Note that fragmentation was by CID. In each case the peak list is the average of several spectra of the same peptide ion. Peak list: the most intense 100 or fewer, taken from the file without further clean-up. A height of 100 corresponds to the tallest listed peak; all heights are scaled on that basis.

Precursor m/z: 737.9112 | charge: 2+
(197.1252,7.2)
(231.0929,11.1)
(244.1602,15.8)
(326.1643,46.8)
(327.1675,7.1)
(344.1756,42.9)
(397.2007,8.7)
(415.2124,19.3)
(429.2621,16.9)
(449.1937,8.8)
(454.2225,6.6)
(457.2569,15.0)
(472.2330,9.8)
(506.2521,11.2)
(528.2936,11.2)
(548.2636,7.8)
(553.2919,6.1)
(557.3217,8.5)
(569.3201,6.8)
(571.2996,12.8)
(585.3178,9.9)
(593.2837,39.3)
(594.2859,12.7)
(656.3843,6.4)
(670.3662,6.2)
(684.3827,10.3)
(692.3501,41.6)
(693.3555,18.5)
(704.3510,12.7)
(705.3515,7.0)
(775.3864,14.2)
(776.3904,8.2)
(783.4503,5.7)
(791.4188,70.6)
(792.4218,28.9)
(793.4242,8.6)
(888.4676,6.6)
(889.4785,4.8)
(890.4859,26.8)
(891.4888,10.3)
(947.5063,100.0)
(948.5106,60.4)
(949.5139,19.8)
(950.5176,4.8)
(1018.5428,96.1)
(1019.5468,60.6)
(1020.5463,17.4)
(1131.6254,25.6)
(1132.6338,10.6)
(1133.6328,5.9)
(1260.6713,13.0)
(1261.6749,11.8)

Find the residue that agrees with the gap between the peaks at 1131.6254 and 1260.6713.
With a residue mass of 129.0426, glutamate (E) matches the gap of 129.0459.

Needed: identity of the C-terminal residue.
The residue is lysine (K).

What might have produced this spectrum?
ITEIAGVVVSFDPK
Estimated confidence: high, 99%

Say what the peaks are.
b2-H2O: 197.1252
int TE: 231.0929
y2: 244.1602
b3-H2O: 326.1643
b3-H2O 13C: 327.1675
b3: 344.1756
int TEIA: 415.2124
a4: 429.2621
int VSFD: 449.1937
b4: 457.2569
y4: 506.2521
b5: 528.2936
a6: 557.3217
b6: 585.3178
y5: 593.2837
y5 13C: 594.2859
a7: 656.3843
b7: 684.3827
y6: 692.3501
y6 13C: 693.3555
b8: 783.4503
y7: 791.4188
y7 13C: 792.4218
y7 13C2: 793.4242
y8: 890.4859
y8 13C: 891.4888
y9: 947.5063
y9 13C: 948.5106
y9 13C2: 949.5139
y9 13C3: 950.5176
y10: 1018.5428
y10 13C: 1019.5468
y10 13C2: 1020.5463
y11: 1131.6254
y11 13C: 1132.6338
y11 13C2: 1133.6328
y12: 1260.6713
y12 13C: 1261.6749

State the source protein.
Glutamine synthetase root isozyme 2 (GLN2, P38560), residues 223 to 236.

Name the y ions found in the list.
y2, y4, y5, y6, y7, y8, y9, y10, y11 and y12.